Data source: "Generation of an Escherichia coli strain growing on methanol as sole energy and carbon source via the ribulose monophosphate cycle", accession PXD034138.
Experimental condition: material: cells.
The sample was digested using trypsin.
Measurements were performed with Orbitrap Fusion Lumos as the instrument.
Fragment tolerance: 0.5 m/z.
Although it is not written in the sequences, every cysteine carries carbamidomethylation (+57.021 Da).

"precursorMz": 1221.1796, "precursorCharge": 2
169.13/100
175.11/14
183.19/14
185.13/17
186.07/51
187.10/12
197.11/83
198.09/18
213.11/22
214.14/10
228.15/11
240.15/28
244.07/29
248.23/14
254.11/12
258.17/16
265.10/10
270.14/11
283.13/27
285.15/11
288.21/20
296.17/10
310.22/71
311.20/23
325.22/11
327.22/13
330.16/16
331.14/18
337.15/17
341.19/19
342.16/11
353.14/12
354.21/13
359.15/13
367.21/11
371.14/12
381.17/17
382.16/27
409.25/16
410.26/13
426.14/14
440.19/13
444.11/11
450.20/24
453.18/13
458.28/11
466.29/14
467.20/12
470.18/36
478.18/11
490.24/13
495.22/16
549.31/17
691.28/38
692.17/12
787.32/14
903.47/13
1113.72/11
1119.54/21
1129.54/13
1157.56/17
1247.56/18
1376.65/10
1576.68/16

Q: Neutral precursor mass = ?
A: 2440.345 Da, found by subtracting 1.00728 from the m/z and multiplying the difference by 2.

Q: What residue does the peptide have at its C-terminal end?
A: Lysine, K.

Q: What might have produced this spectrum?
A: GQPVLVGTISIEKSELVSNELTK
Est. probability: 0.99

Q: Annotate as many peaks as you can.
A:
248.23 y2
490.24 y4
691.28 y6
903.47 y8
1119.54 y10
1247.56 y11
1376.65 y12
1576.68 y14
186.07 b2
283.13 b3
382.16 b4
495.22 b5
169.13 b2-NH3
265.10 b3-H2O
478.18 b5-NH3
354.21 a4
692.17 y6 iso1